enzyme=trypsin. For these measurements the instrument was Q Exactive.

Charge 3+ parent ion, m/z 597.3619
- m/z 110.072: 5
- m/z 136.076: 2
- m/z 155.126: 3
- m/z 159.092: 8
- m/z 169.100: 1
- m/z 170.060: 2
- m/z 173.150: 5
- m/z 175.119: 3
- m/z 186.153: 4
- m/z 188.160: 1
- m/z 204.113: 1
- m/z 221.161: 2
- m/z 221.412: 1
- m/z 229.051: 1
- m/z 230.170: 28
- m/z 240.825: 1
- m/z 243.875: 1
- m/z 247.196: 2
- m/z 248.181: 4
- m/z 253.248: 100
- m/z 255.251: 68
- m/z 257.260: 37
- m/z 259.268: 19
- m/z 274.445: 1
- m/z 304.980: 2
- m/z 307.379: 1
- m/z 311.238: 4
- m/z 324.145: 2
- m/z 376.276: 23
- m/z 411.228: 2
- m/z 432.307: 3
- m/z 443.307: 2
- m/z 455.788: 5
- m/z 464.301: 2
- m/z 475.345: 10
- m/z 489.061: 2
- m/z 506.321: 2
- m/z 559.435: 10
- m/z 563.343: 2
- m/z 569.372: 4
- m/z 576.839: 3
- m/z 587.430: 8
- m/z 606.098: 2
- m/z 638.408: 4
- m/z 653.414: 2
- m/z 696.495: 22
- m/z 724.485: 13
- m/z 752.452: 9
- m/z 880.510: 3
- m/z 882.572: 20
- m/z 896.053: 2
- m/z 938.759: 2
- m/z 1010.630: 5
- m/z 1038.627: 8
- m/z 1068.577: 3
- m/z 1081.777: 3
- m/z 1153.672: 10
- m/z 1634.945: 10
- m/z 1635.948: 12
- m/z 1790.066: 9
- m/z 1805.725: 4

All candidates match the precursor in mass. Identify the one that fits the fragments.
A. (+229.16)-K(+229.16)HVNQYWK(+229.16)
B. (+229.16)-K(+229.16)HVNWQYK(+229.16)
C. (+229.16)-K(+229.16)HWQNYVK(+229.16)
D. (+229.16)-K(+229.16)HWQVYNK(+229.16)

(+229.16)-K(+229.16)HWQNYVK(+229.16), listed as C. b and y ions matched in the spectrum: 3 for A, 3 for B, 10 for C and 7 for D.

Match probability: 99%
Ions assigned: y1 = 376.276 | y2 = 475.345 | y3 = 638.408 | y4 = 752.452 | y5 = 880.510 | b1 = 587.430 | b2 = 724.485 | b3++ = 455.788 | b4 = 1038.627 | b5++ = 576.839 | a1 = 559.435 | a2 = 696.495 | a3 = 882.572 | a4 = 1010.630 | p = 1790.066 | immonium H = 110.072 | immonium Y = 136.076 | immonium W = 159.092 | tag ion = 230.170